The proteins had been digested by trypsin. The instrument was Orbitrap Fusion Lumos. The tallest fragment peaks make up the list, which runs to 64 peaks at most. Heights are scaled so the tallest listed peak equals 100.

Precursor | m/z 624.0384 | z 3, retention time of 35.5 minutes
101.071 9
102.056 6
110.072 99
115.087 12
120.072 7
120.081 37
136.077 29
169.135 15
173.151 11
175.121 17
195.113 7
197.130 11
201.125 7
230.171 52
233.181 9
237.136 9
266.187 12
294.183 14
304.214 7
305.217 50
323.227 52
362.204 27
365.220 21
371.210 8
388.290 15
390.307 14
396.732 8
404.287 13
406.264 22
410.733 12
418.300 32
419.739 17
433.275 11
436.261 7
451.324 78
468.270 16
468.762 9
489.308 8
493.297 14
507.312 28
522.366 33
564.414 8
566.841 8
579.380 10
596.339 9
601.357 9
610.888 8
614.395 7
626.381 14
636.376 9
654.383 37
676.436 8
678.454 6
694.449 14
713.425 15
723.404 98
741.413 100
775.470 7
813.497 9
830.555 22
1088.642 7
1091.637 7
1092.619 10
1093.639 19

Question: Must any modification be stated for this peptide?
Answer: Yes. Modification entry: a TMTpro tag on the N-terminus and a TMTpro tag on K13.

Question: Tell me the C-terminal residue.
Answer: K, lysine.

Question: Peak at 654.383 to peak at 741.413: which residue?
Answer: Peak-to-peak difference 87.030; matches serine (S), residue mass 87.032.

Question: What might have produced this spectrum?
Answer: (tmtpro)-TTFSPPVAAATAK(tmtpro)
Match confidence: 0.99

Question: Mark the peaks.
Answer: imm. F = 120.08 | internal-PPV = 294.18 | tag ion = 305.22 | internal-PPVA = 365.22 | b1 = 406.26 | internal-PPVAA = 436.26 | y1 = 451.32 | b2-18 = 489.31 | b2 = 507.31 | y2 = 522.37 | a3 = 626.38 | b3-18 = 636.38 | b3 = 654.38 | y4-18 = 676.44 | y4 = 694.45 | a4 = 713.43 | b4-18 = 723.40 | b4 = 741.41

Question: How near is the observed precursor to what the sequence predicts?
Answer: The theoretical value, m/z 624.0358, yields a relative error of +4.1 ppm.

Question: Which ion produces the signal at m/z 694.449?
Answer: Ion: y4. m/z: 694.449. Corresponds to the last 4 residues (ATAK), charge 1+.

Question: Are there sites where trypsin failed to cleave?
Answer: Missed sites: 0.

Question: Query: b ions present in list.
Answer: b1, b2, b3 and b4.